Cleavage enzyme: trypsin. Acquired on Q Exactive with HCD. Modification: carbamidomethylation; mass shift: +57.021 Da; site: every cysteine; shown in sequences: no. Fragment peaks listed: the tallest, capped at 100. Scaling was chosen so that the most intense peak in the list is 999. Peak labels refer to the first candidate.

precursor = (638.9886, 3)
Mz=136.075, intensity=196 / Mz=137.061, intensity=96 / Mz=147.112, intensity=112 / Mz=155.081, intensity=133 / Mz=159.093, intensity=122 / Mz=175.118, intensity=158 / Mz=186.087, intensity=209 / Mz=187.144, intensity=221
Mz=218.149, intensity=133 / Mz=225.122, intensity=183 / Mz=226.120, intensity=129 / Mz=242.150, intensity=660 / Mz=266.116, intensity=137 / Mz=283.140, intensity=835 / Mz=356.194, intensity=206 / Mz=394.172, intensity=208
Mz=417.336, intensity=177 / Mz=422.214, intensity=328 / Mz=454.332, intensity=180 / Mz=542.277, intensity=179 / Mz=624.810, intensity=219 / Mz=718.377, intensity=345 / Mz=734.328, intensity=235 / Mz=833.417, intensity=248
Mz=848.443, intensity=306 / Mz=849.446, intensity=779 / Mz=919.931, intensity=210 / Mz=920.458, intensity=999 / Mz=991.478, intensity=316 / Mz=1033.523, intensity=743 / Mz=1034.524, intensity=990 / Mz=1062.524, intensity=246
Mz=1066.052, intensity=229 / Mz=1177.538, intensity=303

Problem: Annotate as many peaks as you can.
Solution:
- 147.11: y1
- 218.15: y2
- 718.38: y7
- 833.42: y8
- 920.46: y9
- 991.48: y10
- 1062.52: y11
- 1177.54: y12
- 226.12: b3
- 283.14: b4
- 394.17: b5-NH3

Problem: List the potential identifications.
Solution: AGPGQLTLDAASDSGNNKAK
Assignment confidence: secure
Other contenders: none

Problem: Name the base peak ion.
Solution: m/z 920.458 corresponds to y9, i.e. the last 9 residues (SDSGNNKAK), charge 1+.

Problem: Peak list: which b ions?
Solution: b3 and b4.

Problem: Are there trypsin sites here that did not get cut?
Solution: Yes, 1: after K18.

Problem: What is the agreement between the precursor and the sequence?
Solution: The m/z should be 638.9887 in theory, so the error is -0.2 ppm.